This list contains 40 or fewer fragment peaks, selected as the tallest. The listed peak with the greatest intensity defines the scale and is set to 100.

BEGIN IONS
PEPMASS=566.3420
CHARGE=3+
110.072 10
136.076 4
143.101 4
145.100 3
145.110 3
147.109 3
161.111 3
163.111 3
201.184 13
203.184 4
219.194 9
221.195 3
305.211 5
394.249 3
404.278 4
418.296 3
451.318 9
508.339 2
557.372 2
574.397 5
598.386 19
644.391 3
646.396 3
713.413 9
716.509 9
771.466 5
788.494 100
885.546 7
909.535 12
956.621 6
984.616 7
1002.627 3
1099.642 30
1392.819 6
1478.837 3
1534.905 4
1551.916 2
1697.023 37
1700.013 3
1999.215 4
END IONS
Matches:
1) [iTRAQ8plex]-LRVDPVN[Deamidated]FK[iTRAQ8plex], probability 99%
Calculated mass: 1696.0133 Da | Precursor error: -5.4 ppm | Bond coverage: 7 of 8 | Order not shown by the fragments: V3-D4
Fragment matches: tag ion at 305.211; b1 at 418.296; y1 at 451.318; b2-17 at 557.372; b2 at 574.397; y2 at 598.386; y3 at 713.413; b4-17 at 771.466; b4 at 788.494; b5 at 885.546; y5 at 909.535; a6 at 956.621; b6 at 984.616; b7 at 1099.642; prec at 1697.023

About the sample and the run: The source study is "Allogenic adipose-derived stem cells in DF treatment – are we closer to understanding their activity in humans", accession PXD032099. Taxonomy: Homo sapiens. The sample: material: wound scraping; clinical group: neuropathic diabetic foot ulcer. Proteolysis was carried out with trypsin. The data come from Q Exactive. Note that fragments of known charge are reported as if singly charged.